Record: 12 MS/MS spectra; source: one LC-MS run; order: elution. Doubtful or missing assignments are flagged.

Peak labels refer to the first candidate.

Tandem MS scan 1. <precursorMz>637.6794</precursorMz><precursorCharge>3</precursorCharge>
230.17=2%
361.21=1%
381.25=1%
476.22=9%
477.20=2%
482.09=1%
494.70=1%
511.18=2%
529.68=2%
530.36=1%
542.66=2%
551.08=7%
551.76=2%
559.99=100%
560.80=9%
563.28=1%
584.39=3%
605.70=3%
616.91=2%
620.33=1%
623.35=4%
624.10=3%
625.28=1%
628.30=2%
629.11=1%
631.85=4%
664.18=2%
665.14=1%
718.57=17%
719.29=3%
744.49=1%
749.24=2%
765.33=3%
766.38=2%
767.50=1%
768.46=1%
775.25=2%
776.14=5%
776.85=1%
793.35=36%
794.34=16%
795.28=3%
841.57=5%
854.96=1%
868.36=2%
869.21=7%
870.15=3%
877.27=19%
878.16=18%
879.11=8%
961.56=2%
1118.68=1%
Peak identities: 559.99 [y7(2+)], 718.57 [y10(2+)], 776.14 [y11(2+)], 476.22 [b2], 664.18 [b4], 793.35 [b5], 775.25 [b5-18], 765.33 [a5], 631.85 [parent-18(3+)], 477.20 [b2 13C], 665.14 [b4 13C], 794.34 [b5 13C]
Plausible peptides:
- [TMT6plex]-MDSTEPPYSQK[TMT6plex]R[Methyl] - medium

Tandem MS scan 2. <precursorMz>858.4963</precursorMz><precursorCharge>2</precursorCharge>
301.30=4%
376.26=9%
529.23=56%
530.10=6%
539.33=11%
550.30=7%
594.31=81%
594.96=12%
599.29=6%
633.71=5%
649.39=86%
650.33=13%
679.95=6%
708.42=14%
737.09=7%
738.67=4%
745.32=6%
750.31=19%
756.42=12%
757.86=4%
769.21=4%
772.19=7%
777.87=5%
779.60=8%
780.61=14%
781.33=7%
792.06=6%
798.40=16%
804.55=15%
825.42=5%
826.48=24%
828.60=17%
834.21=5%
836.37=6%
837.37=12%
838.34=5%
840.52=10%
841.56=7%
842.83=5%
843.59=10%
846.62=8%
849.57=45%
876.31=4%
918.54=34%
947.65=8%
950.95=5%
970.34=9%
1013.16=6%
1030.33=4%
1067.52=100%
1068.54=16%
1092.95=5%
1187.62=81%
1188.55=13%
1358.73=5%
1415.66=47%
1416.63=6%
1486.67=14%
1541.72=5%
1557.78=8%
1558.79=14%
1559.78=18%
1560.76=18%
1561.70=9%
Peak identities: 376.26 [y1], 550.30 [y3], 649.39 [y4], 918.54 [y7], 1187.62 [y9], 594.31 [y9(2+)], 529.23 [b3], 798.40 [b5], 1067.52 [b8], 781.33 [b5-17], 849.57 [parent-18(2+)], 530.10 [b3 13C], 650.33 [y4 13C], 1068.54 [b8 13C], 1188.55 [y9 13C]
Plausible peptides:
- [TMT6plex]-PSDLRPGDVSSK[TMT6plex] - medium

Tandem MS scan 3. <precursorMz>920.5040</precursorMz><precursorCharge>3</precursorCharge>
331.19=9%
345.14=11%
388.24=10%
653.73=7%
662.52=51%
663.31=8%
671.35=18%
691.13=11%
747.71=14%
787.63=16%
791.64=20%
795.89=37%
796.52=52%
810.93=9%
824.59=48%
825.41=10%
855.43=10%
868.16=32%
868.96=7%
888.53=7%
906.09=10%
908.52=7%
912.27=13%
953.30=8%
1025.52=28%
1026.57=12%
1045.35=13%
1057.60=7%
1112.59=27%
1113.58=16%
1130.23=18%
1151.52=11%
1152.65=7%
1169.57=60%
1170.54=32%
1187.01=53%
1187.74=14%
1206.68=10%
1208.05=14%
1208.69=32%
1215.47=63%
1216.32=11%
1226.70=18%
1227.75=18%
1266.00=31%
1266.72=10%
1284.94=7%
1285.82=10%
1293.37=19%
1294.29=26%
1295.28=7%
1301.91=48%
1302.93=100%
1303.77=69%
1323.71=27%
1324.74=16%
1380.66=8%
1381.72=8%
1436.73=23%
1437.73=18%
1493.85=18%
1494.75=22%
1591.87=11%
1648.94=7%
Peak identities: 345.14 [y3], 888.53 [y6], 1226.70 [y10], 1323.71 [y11], 662.52 [y11(2+)], 1380.66 [y12], 691.13 [y12(2+)], 1493.85 [y13], 747.71 [y13(2+)], 795.89 [y14(2+)], 824.59 [y15(2+)], 868.16 [y16(2+)], 953.30 [y18(2+)], 1045.35 [y20(2+)], 1130.23 [y22(2+)], 1187.01 [y23(2+)], 791.64 [y23(3+)], 1215.47 [y24(2+)], 331.19 [b1], 388.24 [b2], 671.35 [b5], 855.43 [b7], 1025.52 [b9], 1112.59 [b10], 1169.57 [b11], 1266.72 [b12], 1436.73 [b14], 1208.05 [b22(2+)], 1293.37 [b24(2+)], 1151.52 [b11-18], 1227.75 [b23-18(2+)], 1026.57 [b9 13C], 1152.65 [b11-18 13C], 1170.54 [b11 13C], 1324.74 [y11 13C], 1381.72 [y12 13C], 1437.73 [b14 13C]
Plausible peptides:
- [TMT6plex]-TGP[Oxidation]P[Oxidation]GPSGISGPP[Oxidation]GPP[Oxidation]GPAGK[TMT6plex]EGLR - medium

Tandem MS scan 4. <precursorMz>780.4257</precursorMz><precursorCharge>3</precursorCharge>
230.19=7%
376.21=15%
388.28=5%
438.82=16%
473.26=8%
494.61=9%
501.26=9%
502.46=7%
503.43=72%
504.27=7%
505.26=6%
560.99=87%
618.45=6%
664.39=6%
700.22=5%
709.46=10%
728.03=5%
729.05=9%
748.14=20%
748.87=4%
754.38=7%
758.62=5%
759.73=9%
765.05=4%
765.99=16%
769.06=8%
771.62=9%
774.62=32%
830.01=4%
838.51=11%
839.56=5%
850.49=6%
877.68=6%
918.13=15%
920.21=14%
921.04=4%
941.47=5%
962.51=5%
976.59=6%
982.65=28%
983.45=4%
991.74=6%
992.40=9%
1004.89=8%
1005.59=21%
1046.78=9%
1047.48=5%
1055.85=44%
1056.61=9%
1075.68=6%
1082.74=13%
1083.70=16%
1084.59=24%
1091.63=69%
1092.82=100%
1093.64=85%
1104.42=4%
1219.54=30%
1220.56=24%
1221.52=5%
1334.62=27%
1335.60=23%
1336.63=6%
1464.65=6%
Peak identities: 376.21 [y1], 1005.59 [y4], 503.43 [y4(2+)], 560.99 [y5(2+)], 618.45 [y6(2+)], 700.22 [y7(2+)], 838.51 [y9(2+)], 920.21 [y10(2+)], 976.59 [y11(2+)], 1004.89 [y12(2+)], 388.28 [b2], 501.26 [b3], 664.39 [b4], 941.47 [b6], 1104.42 [b7], 1219.54 [b8], 1334.62 [b9], 918.13 [b11(2+)], 982.65 [b12(2+)], 473.26 [a3], 774.62 [parent-18(3+)], 1220.56 [b8 13C], 1335.60 [b9 13C]
Plausible peptides:
- [TMT6plex]-TGLYNYYDDE[Methyl]K[TMT6plex]EK[TMT6plex] - medium
- [TMT6plex]-TGLYNYYDDEK[TMT6plex]E[Methyl]K[TMT6plex] - very low
Localization is not certain.

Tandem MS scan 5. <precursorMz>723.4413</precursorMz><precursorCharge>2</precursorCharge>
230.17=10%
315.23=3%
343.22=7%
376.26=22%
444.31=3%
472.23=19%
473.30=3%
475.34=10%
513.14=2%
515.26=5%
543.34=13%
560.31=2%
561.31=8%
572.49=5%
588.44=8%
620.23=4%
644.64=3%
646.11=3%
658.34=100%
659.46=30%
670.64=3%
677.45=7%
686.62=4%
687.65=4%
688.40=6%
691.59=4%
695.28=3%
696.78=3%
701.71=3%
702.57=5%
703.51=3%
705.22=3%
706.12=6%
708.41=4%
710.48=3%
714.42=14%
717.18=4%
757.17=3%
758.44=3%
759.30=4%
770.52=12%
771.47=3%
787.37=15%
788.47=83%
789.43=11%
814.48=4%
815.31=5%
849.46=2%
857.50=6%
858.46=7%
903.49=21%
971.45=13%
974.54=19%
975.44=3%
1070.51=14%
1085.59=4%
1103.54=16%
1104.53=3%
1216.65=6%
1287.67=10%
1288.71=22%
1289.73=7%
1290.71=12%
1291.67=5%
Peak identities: 376.26 [y1], 475.34 [y2], 588.44 [y3], 659.46 [y4], 788.47 [y5], 903.49 [y6], 974.54 [y7], 1103.54 [y8], 343.22 [b1], 472.23 [b2], 543.34 [b3], 658.34 [b4], 787.37 [b5], 858.46 [b6], 971.45 [b7], 1070.51 [b8], 1085.59 [y8-18], 315.23 [a1], 444.31 [a2], 515.26 [a3], 714.42 [parent-18(2+)], 473.30 [b2 13C], 789.43 [y5 13C], 975.44 [y7 13C], 1104.53 [y8 13C]
Plausible peptides:
- [TMT6plex]-IEAN[Deamidated]EALVK[TMT6plex] - high

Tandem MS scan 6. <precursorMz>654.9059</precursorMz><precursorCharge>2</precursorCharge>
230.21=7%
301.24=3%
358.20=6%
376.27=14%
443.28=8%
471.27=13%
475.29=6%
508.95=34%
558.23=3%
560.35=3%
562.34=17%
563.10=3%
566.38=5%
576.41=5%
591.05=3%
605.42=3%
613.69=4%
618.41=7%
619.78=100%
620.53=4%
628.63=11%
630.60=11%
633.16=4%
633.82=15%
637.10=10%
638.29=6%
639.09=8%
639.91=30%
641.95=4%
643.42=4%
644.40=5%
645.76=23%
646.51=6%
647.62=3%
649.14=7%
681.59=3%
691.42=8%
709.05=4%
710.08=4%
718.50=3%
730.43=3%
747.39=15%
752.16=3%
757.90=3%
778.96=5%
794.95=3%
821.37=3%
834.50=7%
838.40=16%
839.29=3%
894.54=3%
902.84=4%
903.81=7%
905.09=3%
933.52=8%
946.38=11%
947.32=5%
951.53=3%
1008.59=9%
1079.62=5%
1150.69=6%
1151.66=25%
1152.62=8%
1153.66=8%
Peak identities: 376.27 [y1], 475.29 [y2], 562.34 [y3], 691.42 [y4], 838.40 [y5], 951.53 [y6], 1008.59 [y7], 301.24 [b1], 358.20 [b2], 471.27 [b3], 618.41 [b4], 747.39 [b5], 834.50 [b6], 821.37 [y5-17], 730.43 [b5-17], 443.28 [a3], 645.76 [parent-18(2+)], 839.29 [y5 13C]
Plausible peptides:
- [TMT6plex]-AGIFQ[Deamidated]SVK[TMT6plex] - high

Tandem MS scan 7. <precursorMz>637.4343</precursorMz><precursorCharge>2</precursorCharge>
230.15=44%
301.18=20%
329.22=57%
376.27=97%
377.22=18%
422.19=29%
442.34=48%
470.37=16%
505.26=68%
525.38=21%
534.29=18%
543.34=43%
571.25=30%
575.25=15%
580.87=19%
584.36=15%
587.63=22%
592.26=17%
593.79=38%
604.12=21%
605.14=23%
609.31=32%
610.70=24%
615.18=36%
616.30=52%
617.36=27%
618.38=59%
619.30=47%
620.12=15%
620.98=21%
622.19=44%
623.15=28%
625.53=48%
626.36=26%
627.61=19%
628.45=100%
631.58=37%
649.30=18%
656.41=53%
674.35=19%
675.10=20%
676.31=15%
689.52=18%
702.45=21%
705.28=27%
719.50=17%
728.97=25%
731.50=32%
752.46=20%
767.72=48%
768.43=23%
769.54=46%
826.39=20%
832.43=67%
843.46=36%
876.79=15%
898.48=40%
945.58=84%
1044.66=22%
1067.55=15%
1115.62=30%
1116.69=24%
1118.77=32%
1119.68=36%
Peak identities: 376.27 [y1], 505.26 [y2], 618.38 [y3], 731.50 [y4], 832.43 [y5], 945.58 [y6], 329.22 [b1], 442.34 [b2], 543.34 [b3], 656.41 [b4], 769.54 [b5], 898.48 [b6], 525.38 [b3-18], 301.18 [a1], 628.45 [parent-18(2+)], 377.22 [y1 13C]
Plausible peptides:
- [TMT6plex]-VLTLIEK[TMT6plex] - fairly high

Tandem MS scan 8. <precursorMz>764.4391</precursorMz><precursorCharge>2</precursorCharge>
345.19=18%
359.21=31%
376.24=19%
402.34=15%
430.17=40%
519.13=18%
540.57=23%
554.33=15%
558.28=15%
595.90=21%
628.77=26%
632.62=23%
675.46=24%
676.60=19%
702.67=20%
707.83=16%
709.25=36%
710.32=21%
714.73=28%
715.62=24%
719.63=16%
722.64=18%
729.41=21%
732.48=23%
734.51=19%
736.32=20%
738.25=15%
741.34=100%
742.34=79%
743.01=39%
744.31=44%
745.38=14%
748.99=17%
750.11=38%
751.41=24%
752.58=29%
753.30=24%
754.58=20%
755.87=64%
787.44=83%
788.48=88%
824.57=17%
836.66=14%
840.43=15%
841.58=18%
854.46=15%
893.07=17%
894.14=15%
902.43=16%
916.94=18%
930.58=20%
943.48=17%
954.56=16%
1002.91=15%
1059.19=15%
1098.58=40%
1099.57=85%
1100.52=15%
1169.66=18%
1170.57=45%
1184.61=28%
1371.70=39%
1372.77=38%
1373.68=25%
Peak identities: 345.19 [y3], 787.44 [y7], 902.43 [y8], 1098.58 [y10], 1169.66 [y11], 359.21 [b1], 430.17 [b2], 741.34 [b5], 840.43 [b6], 558.28 [y5-17], 402.34 [a2], 755.87 [parent-18(2+)]
Plausible peptides:
- [TMT6plex]-EAPVDVLTQ[Deamidated]IGR - fairly high

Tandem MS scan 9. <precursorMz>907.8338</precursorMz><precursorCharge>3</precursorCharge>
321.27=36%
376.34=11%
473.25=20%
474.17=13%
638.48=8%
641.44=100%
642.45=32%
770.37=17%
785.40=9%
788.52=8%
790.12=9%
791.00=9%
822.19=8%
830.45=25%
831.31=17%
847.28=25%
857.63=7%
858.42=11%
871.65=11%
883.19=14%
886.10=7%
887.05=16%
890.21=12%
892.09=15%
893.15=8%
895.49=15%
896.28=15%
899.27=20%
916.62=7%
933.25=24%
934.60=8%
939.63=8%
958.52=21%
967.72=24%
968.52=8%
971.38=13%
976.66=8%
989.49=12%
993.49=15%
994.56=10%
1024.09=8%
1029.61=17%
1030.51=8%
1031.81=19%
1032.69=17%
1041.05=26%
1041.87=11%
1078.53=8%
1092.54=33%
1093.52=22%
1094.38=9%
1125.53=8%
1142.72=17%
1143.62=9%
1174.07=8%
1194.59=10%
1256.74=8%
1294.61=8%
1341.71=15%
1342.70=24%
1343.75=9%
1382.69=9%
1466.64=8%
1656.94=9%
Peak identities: 376.34 [y1], 641.44 [y4], 321.27 [y4(2+)], 770.37 [y5], 857.63 [y6], 958.52 [y7], 1029.61 [y8], 1142.72 [y9], 1031.81 [y18(2+)], 830.45 [b6], 993.49 [b7], 1092.54 [b8], 1294.61 [b10], 1466.64 [b12], 847.28 [b14(2+)], 933.25 [b16(2+)], 976.66 [b17(2+)], 1041.05 [b18(2+)], 1174.07 [b21(2+)], 967.72 [b17-18(2+)], 642.45 [y4 13C], 831.31 [b6 13C], 994.56 [b7 13C], 1030.51 [y8 13C], 1093.52 [b8 13C], 1143.62 [y9 13C]
Plausible peptides:
- [TMT6plex]-SDIDAVYVTTN[Deamidated]GIIATSEPPAK[TMT6plex] - medium

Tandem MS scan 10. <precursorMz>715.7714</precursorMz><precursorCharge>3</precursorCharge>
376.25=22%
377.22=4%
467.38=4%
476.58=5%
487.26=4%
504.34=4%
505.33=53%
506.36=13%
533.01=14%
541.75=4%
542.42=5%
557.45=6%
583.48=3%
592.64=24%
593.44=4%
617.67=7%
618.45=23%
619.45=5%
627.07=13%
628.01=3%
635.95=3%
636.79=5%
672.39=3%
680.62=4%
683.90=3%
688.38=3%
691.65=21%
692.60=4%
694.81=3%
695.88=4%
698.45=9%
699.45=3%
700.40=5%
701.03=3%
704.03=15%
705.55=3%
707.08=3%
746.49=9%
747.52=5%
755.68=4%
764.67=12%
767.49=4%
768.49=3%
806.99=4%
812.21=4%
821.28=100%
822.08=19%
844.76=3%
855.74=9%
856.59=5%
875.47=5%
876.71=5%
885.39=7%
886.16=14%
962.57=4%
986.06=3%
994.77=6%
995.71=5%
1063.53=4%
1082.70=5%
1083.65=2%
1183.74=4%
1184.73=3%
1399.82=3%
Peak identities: 376.25 [y1], 505.33 [y2], 618.45 [y3], 746.49 [y4], 875.47 [y5], 962.57 [y6], 1063.53 [y7], 557.45 [b3], 767.49 [b5], 1082.70 [b8], 1183.74 [b9], 592.64 [b9(2+)], 635.95 [b10(2+)], 1399.82 [b11], 700.40 [b11(2+)], 764.67 [b12(2+)], 821.28 [b13(2+)], 533.01 [b8-18(2+)], 627.07 [b10-18(2+)], 691.65 [b11-18(2+)], 377.22 [y1 13C], 506.36 [y2 13C], 619.45 [y3 13C], 747.52 [y4 13C], 1083.65 [b8 13C], 1184.73 [b9 13C]
Plausible peptides:
- [TMT6plex]-LLTPITTLTSEQIQ[Deamidated]K[TMT6plex] - fairly high
- [TMT6plex]-LLTPITTLTSEQ[Deamidated]IQK[TMT6plex] - very low
Localization is not certain.

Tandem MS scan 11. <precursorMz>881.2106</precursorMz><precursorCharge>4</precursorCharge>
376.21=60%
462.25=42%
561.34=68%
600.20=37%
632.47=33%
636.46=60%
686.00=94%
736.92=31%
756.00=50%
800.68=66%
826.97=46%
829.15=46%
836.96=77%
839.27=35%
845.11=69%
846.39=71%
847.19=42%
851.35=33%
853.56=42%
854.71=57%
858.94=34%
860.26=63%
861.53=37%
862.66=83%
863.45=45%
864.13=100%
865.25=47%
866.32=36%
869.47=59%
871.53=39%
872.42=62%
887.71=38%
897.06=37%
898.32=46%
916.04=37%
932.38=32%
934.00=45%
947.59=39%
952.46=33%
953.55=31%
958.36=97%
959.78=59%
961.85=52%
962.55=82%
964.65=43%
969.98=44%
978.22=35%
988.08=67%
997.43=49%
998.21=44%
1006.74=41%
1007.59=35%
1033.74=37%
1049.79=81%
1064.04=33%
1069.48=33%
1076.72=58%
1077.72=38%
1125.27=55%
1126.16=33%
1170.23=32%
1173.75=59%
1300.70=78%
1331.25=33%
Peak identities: 376.21 [y1], 561.34 [y3], 632.47 [y4], 898.32 [y15(2+)], 961.85 [y17(2+)], 997.43 [y18(2+)], 1076.72 [y20(2+)], 872.42 [b6], 829.15 [b15(2+)], 862.66 [y6 or y14(2+)]
Plausible peptides:
- [TMT6plex]-QQVEGTAQEAVSAAGAAAQQVVDQATEAGQK[TMT6plex] with a sodium ion in place of a proton (+21.982 Da); the site is not settled - low

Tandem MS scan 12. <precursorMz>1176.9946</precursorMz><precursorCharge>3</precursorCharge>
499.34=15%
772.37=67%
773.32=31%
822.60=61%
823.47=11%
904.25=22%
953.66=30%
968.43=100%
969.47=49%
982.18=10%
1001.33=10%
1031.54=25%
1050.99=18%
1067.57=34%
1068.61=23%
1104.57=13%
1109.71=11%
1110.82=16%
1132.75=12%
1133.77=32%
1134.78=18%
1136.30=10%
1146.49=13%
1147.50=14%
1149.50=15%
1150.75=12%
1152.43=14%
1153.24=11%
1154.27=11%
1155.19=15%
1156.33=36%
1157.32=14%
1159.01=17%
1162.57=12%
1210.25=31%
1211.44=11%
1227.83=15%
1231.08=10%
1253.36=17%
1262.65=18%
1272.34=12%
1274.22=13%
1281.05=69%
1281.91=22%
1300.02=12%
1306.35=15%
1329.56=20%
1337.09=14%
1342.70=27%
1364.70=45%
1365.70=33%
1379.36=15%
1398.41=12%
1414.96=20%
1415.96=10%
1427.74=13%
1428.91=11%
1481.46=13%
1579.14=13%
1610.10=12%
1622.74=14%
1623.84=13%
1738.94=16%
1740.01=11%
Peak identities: 772.37 [y6], 968.43 [y8], 1067.57 [y9], 1364.70 [y12], 1622.74 [y14], 1149.50 [y21(2+)], 499.34 [b3], 822.60 [b6], 1133.77 [b9], 1414.96 [b12], 904.25 [b16(2+)], 953.66 [b17(2+)], 1231.08 [b22(2+)], 1281.05 [b23(2+)], 1329.56 [b24(2+)], 773.32 [y6 13C], 823.47 [b6 13C], 969.47 [y8 13C], 1068.61 [y9 13C], 1134.78 [b9 13C], 1365.70 [y12 13C], 1415.96 [b12 13C], 1623.84 [y14 13C]
Plausible peptides:
- [TMT6plex]-LGVPLLPLTPAIYTGAVEEPAEVPVPEQGWR at M+1 - fairly high

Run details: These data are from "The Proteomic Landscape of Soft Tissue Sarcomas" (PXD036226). Sample organism: Homo sapiens. Proteomic profiling of formalin-fixed paraffin-embedded tumour specimens from 321 soft tissue sarcoma patients across 11 histological subtypes, to find molecular subgroups and prognostic signatures. Samples were multiplexed with TMT 11-plex alongside a pooled reference channel and fractionated, so each run holds a mix of patients. Conditions of this sample: material: formalin-fixed paraffin-embedded tumour tissue; clinical group: soft tissue sarcoma; mixed: 10 sarcoma patient samples plus pooled reference; fraction: high-pH fraction 04. Protease: trypsin. MS/MS on Orbitrap Fusion Lumos, fragmentation by CID. Fragment masses are of low resolution, good to about 0.5 m/z.